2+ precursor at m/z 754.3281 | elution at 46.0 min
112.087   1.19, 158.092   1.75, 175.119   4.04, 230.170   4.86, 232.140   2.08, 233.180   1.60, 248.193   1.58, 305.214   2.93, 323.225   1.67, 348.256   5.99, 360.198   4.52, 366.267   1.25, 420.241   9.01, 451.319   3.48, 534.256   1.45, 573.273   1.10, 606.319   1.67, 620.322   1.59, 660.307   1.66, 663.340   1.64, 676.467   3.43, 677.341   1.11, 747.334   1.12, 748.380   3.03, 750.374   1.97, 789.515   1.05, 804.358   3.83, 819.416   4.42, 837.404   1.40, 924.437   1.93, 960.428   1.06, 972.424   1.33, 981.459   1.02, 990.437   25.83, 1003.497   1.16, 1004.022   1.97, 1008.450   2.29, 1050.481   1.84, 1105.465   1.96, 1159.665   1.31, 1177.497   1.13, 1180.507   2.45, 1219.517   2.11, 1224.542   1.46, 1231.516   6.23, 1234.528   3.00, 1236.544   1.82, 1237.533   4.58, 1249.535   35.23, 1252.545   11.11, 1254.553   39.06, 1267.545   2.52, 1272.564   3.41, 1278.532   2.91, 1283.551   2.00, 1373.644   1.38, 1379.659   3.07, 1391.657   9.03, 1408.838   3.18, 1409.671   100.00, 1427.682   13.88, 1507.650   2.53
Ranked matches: {"(+304.21)-DWGSSSGS(+79.97)QGR": 0.99}
Chemical formula: C52[13C]7H92N17[15N]2O25P
Precursor error: -0.6 ppm
Bond coverage: 10 of 10
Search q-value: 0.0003
Precursor neutral mass: 1506.642 Da
Residues the ladder does not order: none
Peak assignments: 175.119 y1 | 232.140 y2 | 360.198 y3 | 420.241 b1 | 606.319 b2 | 663.340 b3 | 750.374 b4 | 837.404 b5 | 924.437 b6 | 981.459 b7 | 158.092 y1-NH3 | 573.273 y6-H3PO4 | 660.307 y7-H3PO4 | 747.334 y8-H3PO4 | 804.358 y9-H3PO4 | 990.437 y10-H3PO4 | 1050.481 b8-H3PO4 | 1507.650 prec | 112.087 imm. R-NH3 | 305.214 intact tag

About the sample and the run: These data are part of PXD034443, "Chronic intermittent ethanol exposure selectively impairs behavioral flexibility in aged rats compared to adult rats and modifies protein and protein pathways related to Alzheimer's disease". The sample originates from Rattus norvegicus. Sample details: material: hippocampus; time: aged (70 weeks old at start); extract: phosphopeptide enrichment; tmt mix: ethanol gavage and water gavage rats; fraction: 5. The proteins underwent trypsin digestion. Instrument of acquisition: Q Exactive HF.